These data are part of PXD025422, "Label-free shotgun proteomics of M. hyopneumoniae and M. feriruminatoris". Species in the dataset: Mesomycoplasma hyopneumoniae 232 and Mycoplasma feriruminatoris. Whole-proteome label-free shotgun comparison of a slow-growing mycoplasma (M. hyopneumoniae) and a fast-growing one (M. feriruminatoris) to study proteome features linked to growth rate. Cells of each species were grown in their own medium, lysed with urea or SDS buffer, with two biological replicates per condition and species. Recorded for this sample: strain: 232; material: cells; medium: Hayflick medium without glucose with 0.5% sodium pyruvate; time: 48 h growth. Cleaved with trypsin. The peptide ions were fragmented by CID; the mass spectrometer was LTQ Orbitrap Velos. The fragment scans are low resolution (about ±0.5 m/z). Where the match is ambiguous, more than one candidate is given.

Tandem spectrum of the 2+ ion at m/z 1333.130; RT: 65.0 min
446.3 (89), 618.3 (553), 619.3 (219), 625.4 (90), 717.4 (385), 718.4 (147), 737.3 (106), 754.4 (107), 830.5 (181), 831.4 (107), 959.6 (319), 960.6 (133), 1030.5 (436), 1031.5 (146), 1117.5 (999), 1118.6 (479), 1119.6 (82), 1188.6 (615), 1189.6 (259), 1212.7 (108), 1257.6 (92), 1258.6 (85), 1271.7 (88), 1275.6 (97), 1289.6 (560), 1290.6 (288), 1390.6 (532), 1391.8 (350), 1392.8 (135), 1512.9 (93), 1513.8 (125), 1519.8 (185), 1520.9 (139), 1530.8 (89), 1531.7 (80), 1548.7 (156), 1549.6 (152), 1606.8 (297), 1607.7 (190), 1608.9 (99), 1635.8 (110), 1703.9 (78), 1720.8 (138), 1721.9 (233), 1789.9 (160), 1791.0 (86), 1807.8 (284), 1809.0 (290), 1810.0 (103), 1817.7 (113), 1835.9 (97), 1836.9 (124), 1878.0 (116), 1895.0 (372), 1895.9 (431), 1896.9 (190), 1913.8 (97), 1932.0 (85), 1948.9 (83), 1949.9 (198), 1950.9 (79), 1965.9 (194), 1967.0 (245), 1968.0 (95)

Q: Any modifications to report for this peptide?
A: No reportable modification.

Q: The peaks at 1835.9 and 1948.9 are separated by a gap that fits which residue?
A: The spacing of 113.0 matches leucine or isoleucine (L/I), whose residue mass is 113.1.

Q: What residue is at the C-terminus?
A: The residue is lysine (K).

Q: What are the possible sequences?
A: LENSQQASSNSETTASAEIVGDEIGK
Reliability: 0.99
Other candidates: none in contention

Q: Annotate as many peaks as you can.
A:
m/z 1117.5: y11
m/z 1188.6: y12
m/z 1289.6: y13
m/z 618.3: y6
m/z 1390.6: y14
m/z 1118.6: y11 M+1
m/z 1030.5: y10
m/z 1895.9: y19 M+1
m/z 717.4: y7
m/z 1895.0: y19
m/z 1391.8: y14 M+1
m/z 959.6: y9
m/z 1606.8: y16
m/z 1809.0: y18 M+1
m/z 1290.6: y13 M+1
m/z 1807.8: y18
m/z 1189.6: y12 M+1
m/z 1967.0: y20 M+1
m/z 619.3: y6 M+1
m/z 1965.9: y20
m/z 1607.7: y16 M+1
m/z 1519.8: y15
m/z 830.5: y8
m/z 1789.9: y18-18
m/z 1548.7: b15
m/z 1549.6: b15 M+1
m/z 718.4: y7 M+1
m/z 1031.5: y10 M+1
m/z 1520.9: y15 M+1
m/z 1720.8: y17
m/z 960.6: y9 M+1
m/z 1836.9: b18 M+1
m/z 1878.0: y19-17
m/z 1817.7: b18-18
m/z 1635.8: b16
m/z 831.4: y8 M+1
m/z 754.4: b7-17
m/z 1835.9: b18
m/z 1275.6: b12
m/z 1257.6: b12-18
m/z 446.3: y4
m/z 1271.7: y13-18
m/z 1791.0: y18-18 M+1
m/z 1948.9: b19
m/z 1703.9: y17-17